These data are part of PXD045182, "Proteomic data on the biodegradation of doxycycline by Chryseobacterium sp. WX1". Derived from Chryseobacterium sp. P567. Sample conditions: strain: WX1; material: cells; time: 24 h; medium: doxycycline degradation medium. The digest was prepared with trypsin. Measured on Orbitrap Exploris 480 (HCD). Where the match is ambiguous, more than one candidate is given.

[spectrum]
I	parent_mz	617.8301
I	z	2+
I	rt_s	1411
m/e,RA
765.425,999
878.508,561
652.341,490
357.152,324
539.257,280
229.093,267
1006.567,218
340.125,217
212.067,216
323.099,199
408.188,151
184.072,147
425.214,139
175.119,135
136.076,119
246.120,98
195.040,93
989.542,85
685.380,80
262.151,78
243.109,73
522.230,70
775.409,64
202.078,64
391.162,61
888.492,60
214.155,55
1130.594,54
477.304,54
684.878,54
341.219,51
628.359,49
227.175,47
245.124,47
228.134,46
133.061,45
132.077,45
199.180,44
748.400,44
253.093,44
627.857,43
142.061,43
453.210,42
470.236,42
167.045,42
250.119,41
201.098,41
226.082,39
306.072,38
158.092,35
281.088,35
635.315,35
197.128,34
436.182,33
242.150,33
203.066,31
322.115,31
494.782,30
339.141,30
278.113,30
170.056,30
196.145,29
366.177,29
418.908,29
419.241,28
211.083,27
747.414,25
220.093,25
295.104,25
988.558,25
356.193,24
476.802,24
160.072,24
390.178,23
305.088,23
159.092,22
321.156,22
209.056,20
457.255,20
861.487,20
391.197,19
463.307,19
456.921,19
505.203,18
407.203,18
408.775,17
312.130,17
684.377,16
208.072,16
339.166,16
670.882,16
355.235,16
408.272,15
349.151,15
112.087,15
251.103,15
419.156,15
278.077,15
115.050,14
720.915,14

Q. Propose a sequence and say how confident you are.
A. NNQILLNYSR
Probability: 0.99

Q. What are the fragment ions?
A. y6 765.43; y7 878.51; y5 652.34; b3 357.15; y4 539.26; b2 229.09; y8 1006.57; b3-NH3 340.13; b2-NH3 212.07; y3-NH3 408.19; y3 425.21; y1 175.12; Y immonium 136.08; y8-NH3 989.54; y2 262.15; int. NQ 243.11; y4-NH3 522.23; int. QI-CO 214.16; int. LLN 341.22; int. IL 227.18; y2-NH3 245.12; int. LN 228.13; int. IL-CO 199.18; y6-NH3 748.40; b4-NH3 453.21; b4 470.24; int. NY-CO 250.12; a2 201.10; y1-NH3 158.09; y5-NH3 635.32; int. QI 242.15; y8-H2O 2+ 494.78; b3-H2O 339.14; int. NY 278.11; b2-H2O 211.08; y6-H2O 747.41; y8-H2O 988.56; int. NQI 356.19; y7-NH3 861.49; int. LNY 391.20; y3-H2O 407.20; int. QIL 355.24; R-NH3 immonium 112.09; int. YS 251.10